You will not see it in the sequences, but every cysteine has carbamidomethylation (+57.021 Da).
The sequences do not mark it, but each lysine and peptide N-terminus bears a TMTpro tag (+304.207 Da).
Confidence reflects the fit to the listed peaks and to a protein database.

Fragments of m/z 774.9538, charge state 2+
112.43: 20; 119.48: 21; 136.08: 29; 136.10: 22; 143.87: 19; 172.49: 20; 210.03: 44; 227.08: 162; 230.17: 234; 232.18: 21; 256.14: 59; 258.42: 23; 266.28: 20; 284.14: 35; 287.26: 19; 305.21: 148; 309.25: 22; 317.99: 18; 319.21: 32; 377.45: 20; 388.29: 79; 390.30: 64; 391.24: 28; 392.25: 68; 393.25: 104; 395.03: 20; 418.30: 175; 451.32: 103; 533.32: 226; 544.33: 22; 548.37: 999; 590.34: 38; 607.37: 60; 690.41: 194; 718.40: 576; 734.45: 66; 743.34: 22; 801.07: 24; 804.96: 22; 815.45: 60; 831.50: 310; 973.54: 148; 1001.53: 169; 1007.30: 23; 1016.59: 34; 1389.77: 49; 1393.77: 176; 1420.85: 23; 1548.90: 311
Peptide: IDGQPWPK (secure, 99%)
Molecular formula: C60[13C]14H115N13[15N]4O18
Theoretical neutral mass: 1547.8957 Da
Mass error: -1.7 ppm
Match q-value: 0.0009
Precursor neutral mass: 1547.893 Da
Order not shown by the fragments: none
Marked peaks: 451.32 = y1, 548.37 = y2, 734.45 = y3, 831.50 = y4, 1016.59 = y6, 418.30 = b1, 533.32 = b2, 590.34 = b3, 718.40 = b4, 815.45 = b5, 1001.53 = b6, 390.30 = a1, 690.41 = a4, 973.54 = a6, 1548.90 = precursor, 256.14 = PW-28 internal, 284.14 = PW internal, 305.21 = cleaved tag

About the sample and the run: Proteins were subjected to digestion with trypsin. Instrument = Orbitrap Exploris 480. Fragment peaks have been charge-reduced to 1+ wherever their charge could be determined.